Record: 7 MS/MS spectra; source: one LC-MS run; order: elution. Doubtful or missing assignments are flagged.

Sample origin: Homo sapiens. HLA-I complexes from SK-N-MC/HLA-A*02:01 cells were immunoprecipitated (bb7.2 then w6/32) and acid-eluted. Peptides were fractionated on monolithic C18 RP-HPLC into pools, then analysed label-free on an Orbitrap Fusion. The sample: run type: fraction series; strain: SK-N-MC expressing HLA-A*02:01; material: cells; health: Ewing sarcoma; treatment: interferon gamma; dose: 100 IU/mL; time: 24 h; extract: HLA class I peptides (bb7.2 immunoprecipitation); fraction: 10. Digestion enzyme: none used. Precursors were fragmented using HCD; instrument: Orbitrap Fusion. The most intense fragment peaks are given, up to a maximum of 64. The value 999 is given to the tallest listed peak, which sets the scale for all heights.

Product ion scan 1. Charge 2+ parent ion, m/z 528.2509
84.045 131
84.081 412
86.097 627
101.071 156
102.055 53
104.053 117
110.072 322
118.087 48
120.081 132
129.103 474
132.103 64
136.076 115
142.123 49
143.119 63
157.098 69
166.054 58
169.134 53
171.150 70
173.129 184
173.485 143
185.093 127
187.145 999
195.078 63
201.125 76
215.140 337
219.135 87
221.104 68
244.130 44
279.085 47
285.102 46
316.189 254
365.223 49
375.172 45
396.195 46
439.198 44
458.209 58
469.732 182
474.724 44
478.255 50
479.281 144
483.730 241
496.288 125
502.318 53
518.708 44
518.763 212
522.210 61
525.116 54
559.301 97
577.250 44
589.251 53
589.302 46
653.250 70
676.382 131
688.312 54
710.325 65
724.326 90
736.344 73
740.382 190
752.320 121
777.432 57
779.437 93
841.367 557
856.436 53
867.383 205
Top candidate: TIMDKM[+15.9949]MVA
Estimated confidence: 0.85
Next best: TIMDKMM[+15.9949]VA, probability 0.10
Annotation (top candidate):
84.045 131 n/a
84.081 412 immonium K-NH3
86.097 627 immonium L/I
101.071 156 n/a
102.055 53 n/a
104.053 117 immonium M
110.072 322 n/a
118.087 48 n/a
120.081 132 n/a
129.103 474 n/a
132.103 64 n/a
136.076 115 n/a
142.123 49 n/a
143.119 63 n/a
157.098 69 n/a
166.054 58 n/a
169.134 53 n/a
171.150 70 n/a
173.129 184 n/a
173.485 143 n/a
185.093 127 n/a
187.145 999 a2
195.078 63 n/a
201.125 76 n/a
215.140 337 b2
219.135 87 n/a
221.104 68 n/a
244.130 44 n/a
279.085 47 n/a
285.102 46 n/a
316.189 254 n/a
365.223 49 n/a
375.172 45 MDK internal
396.195 46 n/a
439.198 44 n/a
458.209 58 n/a
469.732 182 n/a
474.724 44 b8-H2O++
478.255 50 n/a
479.281 144 n/a
483.730 241 b8++
496.288 125 n/a
502.318 53 n/a
518.708 44 n/a
518.763 212 n/a
522.210 61 MDKM[+15.9949] internal
525.116 54 n/a
559.301 97 n/a
577.250 44 n/a
589.251 53 n/a
589.302 46 b5
653.250 70 n/a
676.382 131 n/a
688.312 54 n/a
710.325 65 y6
724.326 90 n/a
736.344 73 b6
740.382 190 n/a
752.320 121 n/a
777.432 57 n/a
779.437 93 n/a
841.367 557 y7
856.436 53 n/a
867.383 205 b7

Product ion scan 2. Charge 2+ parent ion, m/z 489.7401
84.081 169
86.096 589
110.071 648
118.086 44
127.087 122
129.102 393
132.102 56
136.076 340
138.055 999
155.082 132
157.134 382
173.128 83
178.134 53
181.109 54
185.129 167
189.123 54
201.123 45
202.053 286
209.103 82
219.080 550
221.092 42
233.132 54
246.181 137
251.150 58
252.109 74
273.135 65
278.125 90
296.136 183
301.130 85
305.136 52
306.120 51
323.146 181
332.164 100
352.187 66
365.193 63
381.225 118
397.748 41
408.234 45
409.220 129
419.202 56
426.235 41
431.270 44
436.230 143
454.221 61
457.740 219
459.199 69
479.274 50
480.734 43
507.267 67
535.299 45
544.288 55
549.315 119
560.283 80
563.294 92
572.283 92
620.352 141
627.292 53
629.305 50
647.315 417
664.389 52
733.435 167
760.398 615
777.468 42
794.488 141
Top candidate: AM[+15.9949]ISAHYGL
Estimated confidence: 0.99
Annotation:
84.081 169 n/a
86.096 589 immonium L/I
110.071 648 immonium H
118.086 44 n/a
127.087 122 n/a
129.102 393 n/a
132.102 56 y1
136.076 340 immonium Y
138.055 999 n/a
155.082 132 b2-CH4SO
157.134 382 n/a
173.128 83 n/a
178.134 53 n/a
181.109 54 n/a
185.129 167 n/a
189.123 54 y2
201.123 45 n/a
202.053 286 n/a
209.103 82 n/a
219.080 550 b2
221.092 42 n/a
233.132 54 n/a
246.181 137 n/a
251.150 58 n/a
252.109 74 n/a
273.135 65 n/a
278.125 90 SAH-H2O internal
296.136 183 SAH internal
301.130 85 n/a
305.136 52 n/a
306.120 51 n/a
323.146 181 n/a
332.164 100 b3
352.187 66 y3
365.193 63 n/a
381.225 118 n/a
397.748 41 n/a
408.234 45 n/a
409.220 129 ISAH internal
419.202 56 n/a
426.235 41 b5-CH4SO
431.270 44 n/a
436.230 143 n/a
454.221 61 y8++
457.740 219 precursor-CH4SO++
459.199 69 SAHY internal
479.274 50 n/a
480.734 43 precursor-H2O++
507.267 67 n/a
535.299 45 n/a
544.288 55 n/a
549.315 119 n/a
560.283 80 y5
563.294 92 b6-CH4SO
572.283 92 n/a
620.352 141 n/a
627.292 53 b6
629.305 50 y6-H2O
647.315 417 y6
664.389 52 n/a
733.435 167 n/a
760.398 615 y7
777.468 42 n/a
794.488 141 n/a
Another precursor seems to contribute: ALANHLIKV (2+, m/z 489.81): 118.086 y1, 185.129 b2, 246.181 y2, 507.267 b5, 620.352 b6, 733.435 b7, 794.488 y7

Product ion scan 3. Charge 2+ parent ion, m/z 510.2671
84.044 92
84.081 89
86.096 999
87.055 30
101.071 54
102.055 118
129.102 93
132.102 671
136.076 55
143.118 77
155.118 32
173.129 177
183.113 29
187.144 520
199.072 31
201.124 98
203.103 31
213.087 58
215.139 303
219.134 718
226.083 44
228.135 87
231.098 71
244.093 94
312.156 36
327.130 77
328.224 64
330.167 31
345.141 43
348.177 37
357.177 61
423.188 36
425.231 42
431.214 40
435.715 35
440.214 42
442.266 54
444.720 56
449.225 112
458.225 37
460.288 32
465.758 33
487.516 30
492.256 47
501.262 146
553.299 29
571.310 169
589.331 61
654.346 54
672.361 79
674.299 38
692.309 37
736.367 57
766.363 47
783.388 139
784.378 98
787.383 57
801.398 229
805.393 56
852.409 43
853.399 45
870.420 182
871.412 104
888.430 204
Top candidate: TLLNETESL
Estimated confidence: 0.99
Annotation:
84.044 92 immonium E-H2O
84.081 89 n/a
86.096 999 immonium L/I
87.055 30 immonium N
101.071 54 n/a
102.055 118 immonium E
129.102 93 n/a
132.102 671 y1
136.076 55 n/a
143.118 77 n/a
155.118 32 n/a
173.129 177 n/a
183.113 29 n/a
187.144 520 a2
199.072 31 n/a
201.124 98 y2-H2O
203.103 31 ET-CO internal
213.087 58 ET-H2O internal
215.139 303 b2
219.134 718 y2
226.083 44 NE-H2O internal
228.135 87 LN internal
231.098 71 ET internal
244.093 94 NE internal
312.156 36 n/a
327.130 77 NET-H2O internal
328.224 64 b3
330.167 31 y3-H2O
345.141 43 NET internal
348.177 37 y3
357.177 61 LNE internal
423.188 36 n/a
425.231 42 n/a
431.214 40 y4-H2O
435.715 35 n/a
440.214 42 n/a
442.266 54 b4
444.720 56 n/a
449.225 112 y4
458.225 37 LNET internal
460.288 32 n/a
465.758 33 n/a
487.516 30 n/a
492.256 47 n/a
501.262 146 precursor-H2O++
553.299 29 b5-H2O
571.310 169 b5
589.331 61 n/a
654.346 54 b6-H2O
672.361 79 b6
674.299 38 y6-H2O
692.309 37 y6
736.367 57 n/a
766.363 47 n/a
783.388 139 b7-H2O
784.378 98 b7-NH3
787.383 57 y7-H2O
801.398 229 b7
805.393 56 y7
852.409 43 n/a
853.399 45 n/a
870.420 182 b8-H2O
871.412 104 b8-NH3
888.430 204 b8

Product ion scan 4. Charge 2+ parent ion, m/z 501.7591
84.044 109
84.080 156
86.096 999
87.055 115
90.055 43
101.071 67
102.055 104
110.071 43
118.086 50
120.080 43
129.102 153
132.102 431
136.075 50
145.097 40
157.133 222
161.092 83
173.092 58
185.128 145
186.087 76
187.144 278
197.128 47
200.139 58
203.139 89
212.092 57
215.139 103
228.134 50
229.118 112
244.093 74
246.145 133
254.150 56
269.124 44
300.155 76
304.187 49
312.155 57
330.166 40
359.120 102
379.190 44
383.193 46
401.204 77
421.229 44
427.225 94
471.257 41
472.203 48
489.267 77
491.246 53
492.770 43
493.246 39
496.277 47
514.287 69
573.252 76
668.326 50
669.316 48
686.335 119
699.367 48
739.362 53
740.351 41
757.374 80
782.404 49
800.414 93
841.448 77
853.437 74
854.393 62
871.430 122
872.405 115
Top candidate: TLNEDLANI
Estimated confidence: 0.99
Annotation:
84.044 109 immonium E-H2O
84.080 156 n/a
86.096 999 immonium L/I
87.055 115 immonium N
90.055 43 n/a
101.071 67 n/a
102.055 104 immonium E
110.071 43 n/a
118.086 50 n/a
120.080 43 n/a
129.102 153 n/a
132.102 431 y1
136.075 50 n/a
145.097 40 n/a
157.133 222 n/a
161.092 83 n/a
173.092 58 n/a
185.128 145 n/a
186.087 76 AN internal
187.144 278 a2
197.128 47 b2-H2O
200.139 58 n/a
203.139 89 n/a
212.092 57 n/a
215.139 103 b2
228.134 50 y2-H2O
229.118 112 y2-NH3
244.093 74 NE internal
246.145 133 y2
254.150 56 n/a
269.124 44 n/a
300.155 76 y3-NH3
304.187 49 n/a
312.155 57 b3-NH3
330.166 40 n/a
359.120 102 NED internal
379.190 44 n/a
383.193 46 n/a
401.204 77 n/a
421.229 44 n/a
427.225 94 n/a
471.257 41 n/a
472.203 48 LNED internal
489.267 77 n/a
491.246 53 n/a
492.770 43 n/a
493.246 39 precursor-NH3++
496.277 47 n/a
514.287 69 n/a
573.252 76 b5
668.326 50 b6-H2O
669.316 48 n/a
686.335 119 b6
699.367 48 n/a
739.362 53 b7-H2O
740.351 41 b7-NH3
757.374 80 b7
782.404 49 n/a
800.414 93 n/a
841.448 77 n/a
853.437 74 n/a
854.393 62 b8-NH3
871.430 122 n/a
872.405 115 n/a
Another precursor seems to contribute: ALDTLGQTAL (2+, m/z 501.78): 185.128 b2, 203.139 y2, 304.187 y3, 401.204 b4, 489.267 y5, 514.287 b5, 699.367 b7, 800.414 b8

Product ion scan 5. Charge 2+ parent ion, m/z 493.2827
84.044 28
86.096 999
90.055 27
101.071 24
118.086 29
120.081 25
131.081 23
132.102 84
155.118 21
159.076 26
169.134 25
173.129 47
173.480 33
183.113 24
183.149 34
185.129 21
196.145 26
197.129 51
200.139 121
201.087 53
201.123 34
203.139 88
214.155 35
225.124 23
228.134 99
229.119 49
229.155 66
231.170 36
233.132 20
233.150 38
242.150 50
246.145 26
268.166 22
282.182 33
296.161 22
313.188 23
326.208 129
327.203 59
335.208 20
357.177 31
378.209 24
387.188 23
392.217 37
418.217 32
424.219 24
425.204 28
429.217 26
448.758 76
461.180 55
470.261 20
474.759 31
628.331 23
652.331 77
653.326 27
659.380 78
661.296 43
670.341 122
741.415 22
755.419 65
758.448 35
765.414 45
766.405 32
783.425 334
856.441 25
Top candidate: QLAELDLLA
Estimated confidence: 0.99
Annotation:
84.044 28 immonium E-H2O
86.096 999 immonium L/I
90.055 27 y1
101.071 24 a1
118.086 29 n/a
120.081 25 n/a
131.081 23 n/a
132.102 84 n/a
155.118 21 n/a
159.076 26 n/a
169.134 25 n/a
173.129 47 n/a
173.480 33 n/a
183.113 24 n/a
183.149 34 n/a
185.129 21 y2-H2O
196.145 26 n/a
197.129 51 n/a
200.139 121 n/a
201.087 53 AE internal
201.123 34 LD-CO internal
203.139 88 y2
214.155 35 a2
225.124 23 b2-NH3
228.134 99 n/a
229.119 49 LD internal
229.155 66 n/a
231.170 36 n/a
233.132 20 n/a
233.150 38 n/a
242.150 50 b2
246.145 26 n/a
268.166 22 n/a
282.182 33 n/a
296.161 22 b3-NH3
313.188 23 b3
326.208 129 n/a
327.203 59 n/a
335.208 20 n/a
357.177 31 n/a
378.209 24 n/a
387.188 23 n/a
392.217 37 n/a
418.217 32 n/a
424.219 24 b4-H2O
425.204 28 b4-NH3
429.217 26 n/a
448.758 76 n/a
461.180 55 n/a
470.261 20 n/a
474.759 31 n/a
628.331 23 n/a
652.331 77 b6-H2O
653.326 27 n/a
659.380 78 n/a
661.296 43 n/a
670.341 122 b6
741.415 22 n/a
755.419 65 n/a
758.448 35 n/a
765.414 45 b7-H2O
766.405 32 b7-NH3
783.425 334 b7
856.441 25 n/a

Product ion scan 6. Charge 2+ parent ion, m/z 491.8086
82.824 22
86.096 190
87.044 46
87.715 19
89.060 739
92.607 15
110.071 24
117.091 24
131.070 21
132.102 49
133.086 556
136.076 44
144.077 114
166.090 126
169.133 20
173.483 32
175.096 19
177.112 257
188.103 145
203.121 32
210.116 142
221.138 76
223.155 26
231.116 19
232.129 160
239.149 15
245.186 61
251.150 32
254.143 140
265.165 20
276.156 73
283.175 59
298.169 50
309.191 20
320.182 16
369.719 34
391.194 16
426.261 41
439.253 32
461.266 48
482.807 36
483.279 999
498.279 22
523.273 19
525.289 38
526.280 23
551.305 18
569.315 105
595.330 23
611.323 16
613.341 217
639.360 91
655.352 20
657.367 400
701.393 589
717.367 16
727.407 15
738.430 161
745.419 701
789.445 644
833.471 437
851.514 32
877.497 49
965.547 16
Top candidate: HLFGALVLL
Estimated confidence: 0.90
Annotation:
82.824 22 n/a
86.096 190 immonium L/I
87.044 46 n/a
87.715 19 n/a
89.060 739 n/a
92.607 15 n/a
110.071 24 immonium H
117.091 24 n/a
131.070 21 n/a
132.102 49 y1
133.086 556 n/a
136.076 44 n/a
144.077 114 n/a
166.090 126 n/a
169.133 20 n/a
173.483 32 n/a
175.096 19 n/a
177.112 257 n/a
188.103 145 n/a
203.121 32 n/a
210.116 142 n/a
221.138 76 n/a
223.155 26 a2
231.116 19 n/a
232.129 160 n/a
239.149 15 n/a
245.186 61 y2
251.150 32 b2
254.143 140 n/a
265.165 20 n/a
276.156 73 n/a
283.175 59 n/a
298.169 50 n/a
309.191 20 n/a
320.182 16 b6++
369.719 34 b7++
391.194 16 n/a
426.261 41 b8++
439.253 32 n/a
461.266 48 n/a
482.807 36 precursor-H2O++
483.279 999 n/a
498.279 22 a5
523.273 19 n/a
525.289 38 n/a
526.280 23 b5
551.305 18 n/a
569.315 105 n/a
595.330 23 n/a
611.323 16 n/a
613.341 217 n/a
639.360 91 b6
655.352 20 n/a
657.367 400 n/a
701.393 589 n/a
717.367 16 n/a
727.407 15 n/a
738.430 161 b7
745.419 701 n/a
789.445 644 n/a
833.471 437 n/a
851.514 32 b8
877.497 49 n/a
965.547 16 n/a

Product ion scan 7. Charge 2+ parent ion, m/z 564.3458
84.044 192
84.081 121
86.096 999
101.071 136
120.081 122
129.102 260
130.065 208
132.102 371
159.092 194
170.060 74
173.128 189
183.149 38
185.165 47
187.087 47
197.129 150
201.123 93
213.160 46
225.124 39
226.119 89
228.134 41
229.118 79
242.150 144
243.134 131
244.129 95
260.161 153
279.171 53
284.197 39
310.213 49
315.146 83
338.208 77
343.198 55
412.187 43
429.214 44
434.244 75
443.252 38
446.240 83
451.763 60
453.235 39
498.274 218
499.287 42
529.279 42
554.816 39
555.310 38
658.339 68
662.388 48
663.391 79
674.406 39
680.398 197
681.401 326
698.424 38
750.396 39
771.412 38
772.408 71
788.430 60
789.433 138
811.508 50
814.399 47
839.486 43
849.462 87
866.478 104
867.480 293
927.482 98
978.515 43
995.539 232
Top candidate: VIAPLFGIAQV
Estimated confidence: 0.80
Next best: IVPGAFLGLQL, probability 0.10
Annotation (top candidate):
84.044 192 immonium Q-NH3
84.081 121 n/a
86.096 999 immonium L/I
101.071 136 immonium Q
120.081 122 immonium F
129.102 260 n/a
130.065 208 n/a
132.102 371 n/a
159.092 194 n/a
170.060 74 n/a
173.128 189 n/a
183.149 38 n/a
185.165 47 a2
187.087 47 n/a
197.129 150 n/a
201.123 93 n/a
213.160 46 b2
225.124 39 n/a
226.119 89 n/a
228.134 41 y2-H2O
229.118 79 y2-NH3
242.150 144 n/a
243.134 131 n/a
244.129 95 n/a
260.161 153 n/a
279.171 53 n/a
284.197 39 b3
310.213 49 n/a
315.146 83 n/a
338.208 77 n/a
343.198 55 n/a
412.187 43 n/a
429.214 44 n/a
434.244 75 n/a
443.252 38 n/a
446.240 83 n/a
451.763 60 n/a
453.235 39 n/a
498.274 218 n/a
499.287 42 n/a
529.279 42 n/a
554.816 39 n/a
555.310 38 n/a
658.339 68 n/a
662.388 48 n/a
663.391 79 n/a
674.406 39 n/a
680.398 197 n/a
681.401 326 n/a
698.424 38 b7
750.396 39 n/a
771.412 38 n/a
772.408 71 n/a
788.430 60 n/a
789.433 138 n/a
811.508 50 b8
814.399 47 n/a
839.486 43 n/a
849.462 87 n/a
866.478 104 n/a
867.480 293 n/a
927.482 98 n/a
978.515 43 n/a
995.539 232 n/a